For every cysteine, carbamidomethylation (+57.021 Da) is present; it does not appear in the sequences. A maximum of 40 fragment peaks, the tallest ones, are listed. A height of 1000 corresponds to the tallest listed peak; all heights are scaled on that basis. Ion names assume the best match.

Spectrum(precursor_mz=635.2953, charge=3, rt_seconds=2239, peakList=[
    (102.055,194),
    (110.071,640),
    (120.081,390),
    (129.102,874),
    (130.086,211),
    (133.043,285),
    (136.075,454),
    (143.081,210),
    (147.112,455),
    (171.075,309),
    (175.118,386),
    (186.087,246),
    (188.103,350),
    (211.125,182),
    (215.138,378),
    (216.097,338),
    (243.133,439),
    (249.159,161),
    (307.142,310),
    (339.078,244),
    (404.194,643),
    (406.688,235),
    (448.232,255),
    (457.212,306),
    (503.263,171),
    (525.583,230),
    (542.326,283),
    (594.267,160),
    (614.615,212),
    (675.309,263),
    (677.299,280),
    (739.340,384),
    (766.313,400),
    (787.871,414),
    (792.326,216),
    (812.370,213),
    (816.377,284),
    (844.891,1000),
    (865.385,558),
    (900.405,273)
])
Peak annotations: 175.118 is y1 +R; 448.232 is y4 +AAM; 677.299 is y6 +ND; 792.326 is y7 +D; 739.340 is y13²⁺; 787.871 is y14²⁺ +P; 816.377 is y15²⁺ +G; 844.891 is y16²⁺ +G; 216.097 is b2 +NT; 865.385 is b17²⁺; 188.103 is a2; 120.081 is Imm-F
Call: NTGGPPGRDFIDNDAAMR
P(correct): 0.90
Next best: n/a
Modifications: none
Chemical formula: C78H122N26O28S
Share of listed intensity explained: 35%
Backbone bonds with an ion: 8 of 17
Measured neutral mass: 1902.864 Da

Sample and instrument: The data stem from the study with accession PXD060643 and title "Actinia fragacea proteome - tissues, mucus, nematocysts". Biological source: Actinia fragacea. SDT lysis with sonication (tissues homogenised), FASP with trypsin digestion, C18 desalting; nano-LC-MS/MS on PepMap C18 column, Q Exactive HF, positive mode, data-dependent top-15 acquisition. The sample: material: nematocysts; extract: SDT buffer protein extract, trypsin digest. Proteins were digested with trypsin. MS used: Q Exactive HF.